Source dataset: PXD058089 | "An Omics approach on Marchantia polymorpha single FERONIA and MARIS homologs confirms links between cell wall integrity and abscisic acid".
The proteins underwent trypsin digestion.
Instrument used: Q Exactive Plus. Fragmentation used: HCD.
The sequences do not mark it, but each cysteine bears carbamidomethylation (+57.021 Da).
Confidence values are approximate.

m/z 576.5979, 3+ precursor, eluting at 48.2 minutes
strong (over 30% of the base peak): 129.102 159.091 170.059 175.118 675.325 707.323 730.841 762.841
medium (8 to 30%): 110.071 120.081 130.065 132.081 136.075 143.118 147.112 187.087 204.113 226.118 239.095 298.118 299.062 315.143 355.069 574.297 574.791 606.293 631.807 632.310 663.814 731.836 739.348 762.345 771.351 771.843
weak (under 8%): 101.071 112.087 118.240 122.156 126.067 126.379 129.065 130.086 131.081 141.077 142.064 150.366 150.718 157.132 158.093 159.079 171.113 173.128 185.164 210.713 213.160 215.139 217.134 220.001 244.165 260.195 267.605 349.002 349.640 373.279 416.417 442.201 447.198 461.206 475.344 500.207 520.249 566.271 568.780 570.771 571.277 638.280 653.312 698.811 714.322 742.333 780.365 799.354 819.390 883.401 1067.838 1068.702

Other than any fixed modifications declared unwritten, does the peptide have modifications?
Yes, the peptide bears oxidation on M10.

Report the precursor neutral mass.
First m/z − 1.00728, then × 3: 1726.772 Da.

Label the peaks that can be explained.
m/z 175.118: y1 +R
m/z 883.401: y7
m/z 442.201: y7++
m/z 520.249: y8++ +R
m/z 570.771: y9++ +T
m/z 606.293: y10++ +A
m/z 663.814: y11++ +D
m/z 707.323: y12++ +S
m/z 771.351: y13++ +Q
m/z 315.143: b2 +WQ
m/z 158.093: y1-NH3
m/z 574.297: y10-CH4SO++
m/z 631.807: y11-CH4SO++
m/z 675.325: y12-CH4SO++
m/z 698.811: y12-NH3++
m/z 739.348: y13-CH4SO++
m/z 762.345: y13-H2O++
m/z 762.841: y13-NH3++
m/z 298.118: b2-NH3
m/z 101.071: immonium Q
m/z 112.087: immonium R-NH3
m/z 120.081: immonium F
m/z 159.091: immonium W
m/z 571.277: y9++ isotope
m/z 632.310: y11-CH4SO++ isotope

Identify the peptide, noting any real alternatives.
1. WQSDATRPFM(ox)TTDR 0.99

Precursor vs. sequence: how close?
The deviation from the calculated m/z of 576.5984 is -0.8 ppm.

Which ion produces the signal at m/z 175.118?
m/z 175.118 corresponds to y1, i.e. the last residue (R), charge 1+.

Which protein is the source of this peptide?
Uncharacterized protein (AXG93_2584s1480, A0A176VGN8), residues 321 to 334.

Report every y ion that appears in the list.
y1, y7, y8, y9, y10, y11, y12 and y13.